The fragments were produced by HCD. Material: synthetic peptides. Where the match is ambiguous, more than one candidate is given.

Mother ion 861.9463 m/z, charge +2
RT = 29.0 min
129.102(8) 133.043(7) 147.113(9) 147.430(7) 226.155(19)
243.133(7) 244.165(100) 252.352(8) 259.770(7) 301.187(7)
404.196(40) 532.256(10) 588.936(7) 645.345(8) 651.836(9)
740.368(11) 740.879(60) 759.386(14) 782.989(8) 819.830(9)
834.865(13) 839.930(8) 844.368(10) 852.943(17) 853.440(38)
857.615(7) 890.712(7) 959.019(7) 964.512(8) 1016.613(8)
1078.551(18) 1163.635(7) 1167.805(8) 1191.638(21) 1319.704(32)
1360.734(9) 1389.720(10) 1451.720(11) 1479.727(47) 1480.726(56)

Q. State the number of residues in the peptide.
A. Residue count: 14.

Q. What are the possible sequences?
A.
1. LESYTRITNIQC(cam)PK, high, 99%

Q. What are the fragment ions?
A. [(147.113, "y1+"), (244.165, "y2+"), (404.196, "y3+"), (532.256, "y4+"), (645.345, "y5+"), (759.386, "y6+"), (740.879, "y12++"), (243.133, "b2+"), (964.512, "b8+"), (1078.551, "b9+"), (1191.638, "b10+"), (1319.704, "b11+"), (1479.727, "b12+"), (740.368, "b12++"), (129.102, "y1-H2O+"), (226.155, "y2-H2O+"), (651.836, "b11-NH3++"), (852.943, "prec-H2O++"), (853.440, "prec-NH3++"), (133.043, "C(cam) immonium"), (1480.726, "b12+ 13C")]

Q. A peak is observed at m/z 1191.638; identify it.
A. m/z 1191.638 is b10+: the first 10 residues (LESYTRITNI), charge 1+.

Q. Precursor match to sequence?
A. The mass error is +0.6 ppm, as the calculated m/z is 861.9458.

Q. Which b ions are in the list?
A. b2, b8, b9, b10, b11 and b12.